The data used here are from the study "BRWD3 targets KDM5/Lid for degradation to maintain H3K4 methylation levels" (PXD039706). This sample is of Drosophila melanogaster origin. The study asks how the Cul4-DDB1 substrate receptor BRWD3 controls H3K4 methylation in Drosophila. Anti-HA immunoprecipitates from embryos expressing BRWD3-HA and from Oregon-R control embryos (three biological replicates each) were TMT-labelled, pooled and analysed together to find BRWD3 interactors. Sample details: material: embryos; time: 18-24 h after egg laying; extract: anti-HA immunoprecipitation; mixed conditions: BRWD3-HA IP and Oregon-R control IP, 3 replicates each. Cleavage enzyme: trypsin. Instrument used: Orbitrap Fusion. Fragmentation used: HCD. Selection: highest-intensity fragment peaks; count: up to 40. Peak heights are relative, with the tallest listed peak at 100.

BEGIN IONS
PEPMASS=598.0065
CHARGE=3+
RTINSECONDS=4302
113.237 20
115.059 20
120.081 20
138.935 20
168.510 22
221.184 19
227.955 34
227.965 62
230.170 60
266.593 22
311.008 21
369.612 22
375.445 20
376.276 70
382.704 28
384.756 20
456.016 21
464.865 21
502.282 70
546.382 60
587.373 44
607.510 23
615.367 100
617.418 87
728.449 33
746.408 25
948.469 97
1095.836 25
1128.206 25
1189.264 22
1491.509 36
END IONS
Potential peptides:
* (tmt)-SANIMSDVQAGLK(tmt) (99%)
Mods: a TMT 6/10/11-plex tag on the N-terminus and a TMT 6/10/11-plex tag on K13
Calculated monoisotopic mass: 1790.9966 Da
Matched intensity: 55%
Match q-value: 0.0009
Precursor neutral mass: 1790.998 Da
Stretches of unproven order: S1-N3, S6-D7, V8-Q9, G11-L12
Peak annotations: 230.17 tag ion | 376.28 y1 | 502.28 b3 | 546.38 y3 | 587.37 a4 | 615.37 b4 | 617.42 y4 | 728.45 y5-NH3 | 746.41 b5 | 948.47 b7